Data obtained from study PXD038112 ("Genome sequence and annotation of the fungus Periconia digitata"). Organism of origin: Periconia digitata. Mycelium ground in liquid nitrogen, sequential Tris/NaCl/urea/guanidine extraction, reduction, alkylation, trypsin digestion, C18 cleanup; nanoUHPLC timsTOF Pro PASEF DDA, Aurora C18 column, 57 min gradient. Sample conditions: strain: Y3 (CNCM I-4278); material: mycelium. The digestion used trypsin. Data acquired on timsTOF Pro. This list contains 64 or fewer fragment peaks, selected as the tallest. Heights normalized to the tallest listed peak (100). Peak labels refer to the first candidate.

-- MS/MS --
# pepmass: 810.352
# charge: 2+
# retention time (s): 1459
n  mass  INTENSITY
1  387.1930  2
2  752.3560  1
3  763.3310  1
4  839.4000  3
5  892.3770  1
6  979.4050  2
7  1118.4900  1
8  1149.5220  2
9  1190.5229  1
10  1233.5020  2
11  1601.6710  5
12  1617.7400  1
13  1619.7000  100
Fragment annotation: y3 at 387.19; y6 at 752.36; y7 at 839.40; b9 at 1118.49; b10 at 1233.50
Plausible peptides:
#1 TNTDYWSHLDPDR | 90%
Molecular formula: C70H98N20O25 | Share of listed intensity explained: 7% | Bond coverage: 4 of 12 | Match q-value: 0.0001 | Organism: Periconia digitata | Residues the ladder does not order: T1-W6, H8-L9, P11-R13